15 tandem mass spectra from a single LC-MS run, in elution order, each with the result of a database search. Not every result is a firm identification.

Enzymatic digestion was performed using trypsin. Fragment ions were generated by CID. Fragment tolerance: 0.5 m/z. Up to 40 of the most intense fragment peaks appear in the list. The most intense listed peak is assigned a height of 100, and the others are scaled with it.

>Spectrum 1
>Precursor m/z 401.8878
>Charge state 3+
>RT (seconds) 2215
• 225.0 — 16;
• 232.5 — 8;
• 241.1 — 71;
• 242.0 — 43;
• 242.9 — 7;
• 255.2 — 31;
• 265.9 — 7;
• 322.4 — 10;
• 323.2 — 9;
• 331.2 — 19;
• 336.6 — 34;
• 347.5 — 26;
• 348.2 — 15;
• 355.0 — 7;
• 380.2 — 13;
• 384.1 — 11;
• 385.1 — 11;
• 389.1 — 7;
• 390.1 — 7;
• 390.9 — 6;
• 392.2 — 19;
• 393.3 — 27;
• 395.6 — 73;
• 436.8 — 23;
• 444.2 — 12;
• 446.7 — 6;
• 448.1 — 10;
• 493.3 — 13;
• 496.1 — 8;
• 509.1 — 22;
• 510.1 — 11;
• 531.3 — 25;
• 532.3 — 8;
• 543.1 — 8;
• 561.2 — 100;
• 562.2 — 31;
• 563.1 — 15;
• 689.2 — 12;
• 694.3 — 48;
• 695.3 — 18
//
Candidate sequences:
1) SHQGVYSLLAK selected as M+1 [80%]
Annotated peaks: b2+ = 225.0, b5++ = 255.2, y3+ = 331.2, b6++ = 336.6, y6++ = 347.5, b7++ = 380.2, b4-H2O+ = 392.2, precursor-H2O+++ = 395.6, b8++ = 436.8, y4+ = 444.2, b9++ = 493.3, b5+ = 509.1, y5+ = 531.3, y5+ isotope = 532.3, y6+ = 694.3, y6+ isotope = 695.3

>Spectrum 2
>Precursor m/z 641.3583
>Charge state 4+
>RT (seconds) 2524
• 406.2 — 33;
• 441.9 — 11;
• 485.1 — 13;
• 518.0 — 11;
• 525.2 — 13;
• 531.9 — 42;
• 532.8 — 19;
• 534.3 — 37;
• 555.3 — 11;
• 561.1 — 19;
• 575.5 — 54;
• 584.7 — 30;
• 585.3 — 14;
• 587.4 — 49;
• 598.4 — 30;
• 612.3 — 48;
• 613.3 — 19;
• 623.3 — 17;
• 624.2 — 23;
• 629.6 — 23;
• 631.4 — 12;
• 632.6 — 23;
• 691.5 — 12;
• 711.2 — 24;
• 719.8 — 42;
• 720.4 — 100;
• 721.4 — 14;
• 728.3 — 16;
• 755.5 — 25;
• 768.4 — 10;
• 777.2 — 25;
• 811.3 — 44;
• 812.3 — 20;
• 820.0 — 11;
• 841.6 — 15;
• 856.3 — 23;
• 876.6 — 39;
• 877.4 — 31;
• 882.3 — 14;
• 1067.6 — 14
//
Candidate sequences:
1) SEPHVVPQAVKPAVIQAPSETHIK [75%]
Annotated peaks: y7++ = 406.2, y8++ or b13-H2O+++ = 441.9, b16+++ = 561.1, b6-H2O+ = 631.4, b14++ = 720.4, b7-H2O+ = 728.3, b15++ = 777.2, y7+ = 811.3, y7+ isotope = 812.3, b17++ = 876.6, y8+ = 882.3

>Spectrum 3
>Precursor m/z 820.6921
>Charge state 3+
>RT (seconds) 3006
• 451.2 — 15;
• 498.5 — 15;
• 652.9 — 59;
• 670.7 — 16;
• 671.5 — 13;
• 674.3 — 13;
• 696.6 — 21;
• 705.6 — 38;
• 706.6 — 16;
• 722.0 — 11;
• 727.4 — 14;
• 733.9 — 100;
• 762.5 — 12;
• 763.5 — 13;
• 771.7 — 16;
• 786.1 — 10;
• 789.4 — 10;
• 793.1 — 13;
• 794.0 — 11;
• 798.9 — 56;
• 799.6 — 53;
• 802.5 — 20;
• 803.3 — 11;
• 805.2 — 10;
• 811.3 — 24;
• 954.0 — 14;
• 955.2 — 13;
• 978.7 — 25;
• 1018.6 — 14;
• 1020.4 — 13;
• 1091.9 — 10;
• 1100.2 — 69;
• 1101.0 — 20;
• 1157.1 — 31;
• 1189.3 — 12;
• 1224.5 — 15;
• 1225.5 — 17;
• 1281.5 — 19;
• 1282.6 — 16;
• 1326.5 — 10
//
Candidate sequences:
1) FIYENHPDVFSDSSM[+15.9949]DHFQK selected as M+1 [65%]
Annotated peaks: b7++ = 451.2, y8++ = 498.5, y5+ = 674.3, y18+++ = 733.9, y16++ = 954.0, y17++ = 1018.6, y18++ = 1100.2

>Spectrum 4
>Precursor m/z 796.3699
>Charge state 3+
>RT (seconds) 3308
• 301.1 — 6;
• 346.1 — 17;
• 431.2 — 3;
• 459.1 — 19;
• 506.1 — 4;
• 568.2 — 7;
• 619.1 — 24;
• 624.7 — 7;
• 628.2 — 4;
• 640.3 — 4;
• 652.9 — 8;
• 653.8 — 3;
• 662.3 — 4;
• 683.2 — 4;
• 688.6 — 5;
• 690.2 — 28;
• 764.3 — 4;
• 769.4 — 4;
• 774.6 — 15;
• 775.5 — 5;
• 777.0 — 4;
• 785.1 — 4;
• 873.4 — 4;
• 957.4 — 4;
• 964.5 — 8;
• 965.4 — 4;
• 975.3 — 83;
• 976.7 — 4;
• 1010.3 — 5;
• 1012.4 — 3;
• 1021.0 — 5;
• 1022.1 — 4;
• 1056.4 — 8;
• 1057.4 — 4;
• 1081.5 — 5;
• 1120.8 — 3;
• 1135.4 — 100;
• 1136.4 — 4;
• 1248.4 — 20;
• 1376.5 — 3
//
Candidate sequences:
1) M[+15.9949]QAISNNKDQGGYEDFVEGLR [90%]
Residues whose order the peaks leave open: I4-E14, D15-V17, E18-R21
Annotated peaks: b14++ = 777.0, b17++ = 957.4, y18++ = 1021.0, y19++ = 1056.4, y20++ = 1120.8

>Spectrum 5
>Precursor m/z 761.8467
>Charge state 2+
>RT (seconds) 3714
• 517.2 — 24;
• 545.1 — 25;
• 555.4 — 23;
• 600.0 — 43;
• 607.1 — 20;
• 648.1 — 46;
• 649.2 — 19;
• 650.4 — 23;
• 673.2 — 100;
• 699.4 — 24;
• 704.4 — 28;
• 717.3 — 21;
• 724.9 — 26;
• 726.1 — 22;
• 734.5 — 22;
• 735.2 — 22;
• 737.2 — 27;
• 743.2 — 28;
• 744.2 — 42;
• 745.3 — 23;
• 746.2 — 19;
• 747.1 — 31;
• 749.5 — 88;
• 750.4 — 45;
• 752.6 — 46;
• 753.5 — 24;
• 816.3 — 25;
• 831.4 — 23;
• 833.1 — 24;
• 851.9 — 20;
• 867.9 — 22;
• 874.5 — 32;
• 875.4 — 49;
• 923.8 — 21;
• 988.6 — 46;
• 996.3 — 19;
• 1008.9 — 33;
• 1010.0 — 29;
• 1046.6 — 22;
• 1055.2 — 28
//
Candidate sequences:
1) QEDFELLCPDGTR [55%]
Annotated peaks: y5+ = 545.1, y6+ = 648.1, y7-H2O+ = 743.2, b6-H2O+ or y7-NH3+ = 744.2, precursor-H2O++ = 752.6, y8+ = 874.5, b7+ = 875.4

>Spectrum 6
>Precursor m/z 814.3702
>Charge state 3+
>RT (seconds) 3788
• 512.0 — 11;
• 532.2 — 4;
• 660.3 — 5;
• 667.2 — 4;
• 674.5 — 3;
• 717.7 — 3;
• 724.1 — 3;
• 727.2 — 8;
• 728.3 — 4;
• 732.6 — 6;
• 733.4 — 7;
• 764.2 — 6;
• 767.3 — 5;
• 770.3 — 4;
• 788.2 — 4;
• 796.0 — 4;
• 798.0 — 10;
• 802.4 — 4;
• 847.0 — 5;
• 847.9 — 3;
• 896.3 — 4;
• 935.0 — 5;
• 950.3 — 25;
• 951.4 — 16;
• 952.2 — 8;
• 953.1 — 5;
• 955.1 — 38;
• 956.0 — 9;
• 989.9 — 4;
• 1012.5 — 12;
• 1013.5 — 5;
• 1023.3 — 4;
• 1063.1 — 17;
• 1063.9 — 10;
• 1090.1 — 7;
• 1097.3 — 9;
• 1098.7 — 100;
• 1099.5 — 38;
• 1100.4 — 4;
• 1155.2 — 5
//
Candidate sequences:
1) MIATDPDDTHAYNVADFESLSK selected as M+1 [80%]
Annotated peaks: b5+ = 532.2, y8+ = 896.3, y17++ = 955.1, y18++ = 1012.5, y19++ = 1063.1, b10+ = 1097.3, y20++ = 1098.7, y21++ = 1155.2

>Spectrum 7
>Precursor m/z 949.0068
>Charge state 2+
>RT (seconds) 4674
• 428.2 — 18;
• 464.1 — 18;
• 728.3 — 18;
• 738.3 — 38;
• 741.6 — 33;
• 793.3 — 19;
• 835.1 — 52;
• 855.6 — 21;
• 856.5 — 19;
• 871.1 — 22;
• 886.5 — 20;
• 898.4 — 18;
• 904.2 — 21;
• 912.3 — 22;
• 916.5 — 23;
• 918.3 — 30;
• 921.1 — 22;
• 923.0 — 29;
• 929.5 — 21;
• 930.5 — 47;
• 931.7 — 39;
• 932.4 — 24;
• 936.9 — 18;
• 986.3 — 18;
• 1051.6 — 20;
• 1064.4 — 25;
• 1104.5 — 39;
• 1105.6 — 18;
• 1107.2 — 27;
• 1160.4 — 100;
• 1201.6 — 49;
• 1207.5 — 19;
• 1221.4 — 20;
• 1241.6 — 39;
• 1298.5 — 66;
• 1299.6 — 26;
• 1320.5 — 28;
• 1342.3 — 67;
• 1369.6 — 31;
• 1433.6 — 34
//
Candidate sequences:
1) VEADLAGHGQ[+0.9840]EVLIGLFK [95%]
Residues whose order the peaks leave open: V1-E2, A3-D4, G9-Q10, E11-V12, G15-K18
Annotated peaks: y4+ = 464.1, y14++ = 741.6, b8+ = 793.3, y16++ = 835.1, y8+ = 918.3, y10+ = 1104.5, y10+ isotope = 1105.6, b12+ = 1207.5, y11+ = 1241.6, y12+ = 1298.5, y12+ isotope = 1299.6, b13+ = 1320.5, y13+ = 1369.6, b14+ = 1433.6

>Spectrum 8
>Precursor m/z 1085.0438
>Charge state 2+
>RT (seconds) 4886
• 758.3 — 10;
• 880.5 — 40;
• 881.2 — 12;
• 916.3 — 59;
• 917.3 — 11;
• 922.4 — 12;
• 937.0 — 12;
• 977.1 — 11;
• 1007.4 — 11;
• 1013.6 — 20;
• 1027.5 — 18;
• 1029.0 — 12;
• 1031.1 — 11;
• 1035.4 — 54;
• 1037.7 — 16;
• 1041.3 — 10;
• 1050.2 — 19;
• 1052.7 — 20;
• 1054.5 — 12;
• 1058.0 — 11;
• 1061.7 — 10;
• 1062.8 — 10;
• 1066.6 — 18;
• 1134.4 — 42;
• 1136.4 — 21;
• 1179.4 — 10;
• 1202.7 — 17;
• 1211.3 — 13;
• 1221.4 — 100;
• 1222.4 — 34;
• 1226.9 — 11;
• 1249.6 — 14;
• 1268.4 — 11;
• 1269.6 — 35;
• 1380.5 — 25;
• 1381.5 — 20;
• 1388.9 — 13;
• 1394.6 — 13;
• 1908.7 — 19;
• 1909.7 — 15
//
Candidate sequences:
1) KIEFEQFLPMMQAISN[+0.9840]NK [45%]
2) KIEFEQFLPMMQAISNN[+0.9840]K [15%]
3) KIEFEQFLPMMQ[+0.9840]AISNNK [10%]
The peaks do not settle the modification site.
Annotated peaks (best match): b6-NH3+ or y7-NH3+ = 758.3, b7+ = 922.4, b8+ = 1035.4, y10+ = 1134.4, y12+ or b11+ = 1394.6

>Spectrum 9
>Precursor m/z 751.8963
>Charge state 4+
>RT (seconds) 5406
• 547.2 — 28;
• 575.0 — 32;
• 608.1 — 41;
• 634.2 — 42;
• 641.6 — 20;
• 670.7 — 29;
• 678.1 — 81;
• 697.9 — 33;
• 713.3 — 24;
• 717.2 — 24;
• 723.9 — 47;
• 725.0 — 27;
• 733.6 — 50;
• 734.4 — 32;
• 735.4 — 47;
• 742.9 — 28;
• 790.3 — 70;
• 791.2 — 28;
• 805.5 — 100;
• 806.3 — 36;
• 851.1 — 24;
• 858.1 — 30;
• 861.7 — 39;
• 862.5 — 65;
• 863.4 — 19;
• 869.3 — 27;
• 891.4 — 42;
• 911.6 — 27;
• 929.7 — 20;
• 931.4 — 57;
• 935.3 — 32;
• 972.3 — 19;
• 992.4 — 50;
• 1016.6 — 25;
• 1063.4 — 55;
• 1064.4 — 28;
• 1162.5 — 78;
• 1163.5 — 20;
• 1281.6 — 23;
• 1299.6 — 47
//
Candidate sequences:
1) FDLGPLLSEPLVLYNQNLSNRPSFNR selected as M+1 [60%]
Annotated peaks: y14+++ = 575.0, y15+++ = 608.1, b12++ = 641.6, y17+++ = 678.1, b13++ = 697.9, y12++ = 723.9, y13++ = 805.5, y22+++ = 858.1, y14++ = 861.7, y15++ = 911.6, b9+ = 972.3, y17++ = 1016.6, b12+ = 1281.6

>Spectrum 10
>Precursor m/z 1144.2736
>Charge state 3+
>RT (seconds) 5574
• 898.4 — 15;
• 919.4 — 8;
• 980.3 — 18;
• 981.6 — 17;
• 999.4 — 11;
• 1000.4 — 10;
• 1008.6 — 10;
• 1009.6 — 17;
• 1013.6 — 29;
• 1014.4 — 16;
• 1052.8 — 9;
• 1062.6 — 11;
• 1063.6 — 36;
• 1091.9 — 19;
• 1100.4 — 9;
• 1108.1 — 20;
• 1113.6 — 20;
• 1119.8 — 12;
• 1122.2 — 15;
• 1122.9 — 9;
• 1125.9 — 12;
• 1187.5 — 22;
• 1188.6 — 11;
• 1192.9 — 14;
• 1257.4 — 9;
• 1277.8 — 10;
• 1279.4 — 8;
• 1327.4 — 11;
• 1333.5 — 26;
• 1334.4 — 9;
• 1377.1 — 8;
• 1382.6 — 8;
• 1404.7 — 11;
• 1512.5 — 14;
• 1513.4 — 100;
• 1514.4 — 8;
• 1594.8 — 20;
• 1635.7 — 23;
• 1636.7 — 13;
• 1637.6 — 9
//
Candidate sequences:
1) EIYPYVIQELRPTLN[+0.9840]ELGISTPEELGLDKV selected as M+1 [85%]
Residues whose order the peaks leave open: E1-I2, Y3-V6, I7-L10, P12-I19, P22-V30
Annotated peaks: y9-H2O+ = 981.6, y9+ = 999.4, y19++ = 1013.6, y28+++ = 1063.6, y20++ = 1091.9, y10+ = 1100.4, b19++ = 1122.2, y11+ = 1187.5, y11+ isotope = 1188.6, y24++ = 1333.5, b11+ = 1404.7, y28++ = 1594.8

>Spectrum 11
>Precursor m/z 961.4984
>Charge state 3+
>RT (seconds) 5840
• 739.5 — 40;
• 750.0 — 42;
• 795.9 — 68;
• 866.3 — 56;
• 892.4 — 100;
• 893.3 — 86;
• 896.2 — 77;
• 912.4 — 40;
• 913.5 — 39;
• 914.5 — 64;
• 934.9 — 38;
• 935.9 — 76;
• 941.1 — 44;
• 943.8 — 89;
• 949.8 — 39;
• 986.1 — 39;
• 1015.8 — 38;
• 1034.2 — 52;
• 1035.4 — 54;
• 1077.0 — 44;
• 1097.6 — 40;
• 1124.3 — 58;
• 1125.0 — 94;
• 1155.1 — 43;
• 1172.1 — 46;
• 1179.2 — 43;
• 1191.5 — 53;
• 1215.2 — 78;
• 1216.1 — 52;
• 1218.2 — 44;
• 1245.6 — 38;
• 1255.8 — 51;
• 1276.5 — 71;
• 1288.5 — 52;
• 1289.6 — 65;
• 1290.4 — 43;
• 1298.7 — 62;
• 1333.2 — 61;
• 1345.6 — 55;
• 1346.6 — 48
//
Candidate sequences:
1) AAYSFYN[+0.9840]VHTQTPLLDLMSDALVLAK [25%]
2) AAYSFYNVHTQ[+0.9840]TPLLDLMSDALVLAK [20%]
The peaks do not settle the modification site.
Annotated peaks (best match): y14++ = 750.0, b16++ = 912.4, b18++ = 1034.2, y21++ = 1172.1, y22++ = 1245.6, y12+ = 1288.5, y23++ = 1289.6, b24++ = 1333.2

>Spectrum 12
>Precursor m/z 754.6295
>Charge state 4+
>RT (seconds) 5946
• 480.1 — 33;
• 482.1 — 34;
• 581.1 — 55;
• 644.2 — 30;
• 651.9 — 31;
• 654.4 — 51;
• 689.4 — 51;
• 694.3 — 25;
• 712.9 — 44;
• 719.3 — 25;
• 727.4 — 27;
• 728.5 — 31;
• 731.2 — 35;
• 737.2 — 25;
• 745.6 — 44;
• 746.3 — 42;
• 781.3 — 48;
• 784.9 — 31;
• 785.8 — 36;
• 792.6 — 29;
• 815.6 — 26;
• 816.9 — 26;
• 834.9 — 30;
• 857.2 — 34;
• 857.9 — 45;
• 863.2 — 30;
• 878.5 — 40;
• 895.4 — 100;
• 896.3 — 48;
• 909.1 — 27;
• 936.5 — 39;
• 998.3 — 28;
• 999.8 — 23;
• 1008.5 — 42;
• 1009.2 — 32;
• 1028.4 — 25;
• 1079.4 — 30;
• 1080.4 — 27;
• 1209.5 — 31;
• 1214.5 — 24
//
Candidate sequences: unidentified

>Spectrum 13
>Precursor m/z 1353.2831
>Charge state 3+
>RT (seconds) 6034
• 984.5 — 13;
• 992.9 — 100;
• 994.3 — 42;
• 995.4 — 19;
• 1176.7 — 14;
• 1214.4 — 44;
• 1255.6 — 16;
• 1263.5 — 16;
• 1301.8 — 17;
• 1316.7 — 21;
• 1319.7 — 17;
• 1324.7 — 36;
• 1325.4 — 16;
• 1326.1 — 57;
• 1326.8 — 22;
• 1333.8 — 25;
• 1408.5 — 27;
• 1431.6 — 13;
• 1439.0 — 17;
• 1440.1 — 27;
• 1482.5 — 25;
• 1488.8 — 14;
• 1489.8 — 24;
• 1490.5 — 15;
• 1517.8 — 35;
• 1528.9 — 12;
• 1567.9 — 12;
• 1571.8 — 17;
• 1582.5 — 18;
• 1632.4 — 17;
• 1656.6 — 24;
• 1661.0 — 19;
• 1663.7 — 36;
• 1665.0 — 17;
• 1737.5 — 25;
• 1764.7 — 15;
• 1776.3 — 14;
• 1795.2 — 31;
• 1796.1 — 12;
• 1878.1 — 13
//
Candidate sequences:
1) LNEIDFYEAFMEEPMTIPDKPNSEEEIVSFVEEH [90%]
Residues whose order the peaks leave open: L1-I4, M11-E13, P14-I17, P18-V28, S29-H34
Annotated peaks: y17++ = 992.9, y21++ = 1214.4, y24++ = 1408.5, y25++ = 1482.5, y26++ = 1517.8, y27++ = 1582.5, b28++ = 1656.6, y28++ = 1663.7, y29++ = 1737.5, y30++ = 1795.2

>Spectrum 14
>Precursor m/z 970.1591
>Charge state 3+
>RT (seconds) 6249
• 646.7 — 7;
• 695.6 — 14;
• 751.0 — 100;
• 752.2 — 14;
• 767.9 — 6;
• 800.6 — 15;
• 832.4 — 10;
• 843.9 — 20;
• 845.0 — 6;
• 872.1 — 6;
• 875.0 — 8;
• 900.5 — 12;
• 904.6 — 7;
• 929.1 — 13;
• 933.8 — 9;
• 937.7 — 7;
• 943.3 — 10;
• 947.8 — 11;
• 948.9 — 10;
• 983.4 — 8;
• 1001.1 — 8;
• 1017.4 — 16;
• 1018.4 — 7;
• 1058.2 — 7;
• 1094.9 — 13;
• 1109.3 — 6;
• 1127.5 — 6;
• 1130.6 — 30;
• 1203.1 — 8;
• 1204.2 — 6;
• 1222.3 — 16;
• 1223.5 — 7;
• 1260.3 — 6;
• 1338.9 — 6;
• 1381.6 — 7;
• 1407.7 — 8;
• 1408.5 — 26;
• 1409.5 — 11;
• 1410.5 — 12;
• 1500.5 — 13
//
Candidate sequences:
1) GLYGIN[+0.9840]EDVFLSVPC[+57.0215]ILGQN[+0.9840]GISDVVK [75%]
Annotated peaks: b13-H2O++ = 695.6, y14++ = 751.0, y15++ = 800.6, y8+ = 832.4, y16++ = 843.9, y17++ = 900.5, y9-NH3+ = 943.3, y10+ = 1017.4, y10+ isotope = 1018.4, b10+ = 1109.3, y11+ = 1130.6, y22++ = 1203.1, b11+ = 1222.3, b26++ = 1381.6, b13+ = 1408.5, b13+ isotope = 1409.5, y14+ = 1500.5

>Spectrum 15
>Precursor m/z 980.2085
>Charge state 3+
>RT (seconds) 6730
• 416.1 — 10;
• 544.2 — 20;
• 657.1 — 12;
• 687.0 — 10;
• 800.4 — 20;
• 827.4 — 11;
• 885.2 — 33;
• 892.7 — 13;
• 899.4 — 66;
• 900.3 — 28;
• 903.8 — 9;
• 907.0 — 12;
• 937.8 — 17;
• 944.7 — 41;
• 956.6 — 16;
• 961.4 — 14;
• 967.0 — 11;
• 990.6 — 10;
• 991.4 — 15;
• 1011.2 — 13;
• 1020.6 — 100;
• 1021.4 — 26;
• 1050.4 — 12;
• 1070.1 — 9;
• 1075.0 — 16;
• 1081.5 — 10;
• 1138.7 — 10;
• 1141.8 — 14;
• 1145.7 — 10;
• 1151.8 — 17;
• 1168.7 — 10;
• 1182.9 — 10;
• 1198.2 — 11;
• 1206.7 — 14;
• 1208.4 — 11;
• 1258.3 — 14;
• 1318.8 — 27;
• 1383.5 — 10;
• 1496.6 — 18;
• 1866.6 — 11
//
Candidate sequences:
1) IVPVDIYVPGCPPTAEALLYGILQLQR [90%]
Residues whose order the peaks leave open: I1-D5, P9-L19, G21-I22, Q26-R27
Annotated peaks: y3+ = 416.1, y4+ = 544.2, y5+ = 657.1, b7+ = 800.4, y7+ = 827.4, b8+ = 899.4, b8+ isotope = 900.3, y8+ = 990.6, y19++ = 1020.6, y20++ = 1070.1, b22++ = 1141.8, y21++ = 1151.8, b23++ = 1198.2, y22++ = 1208.4, b25++ = 1318.8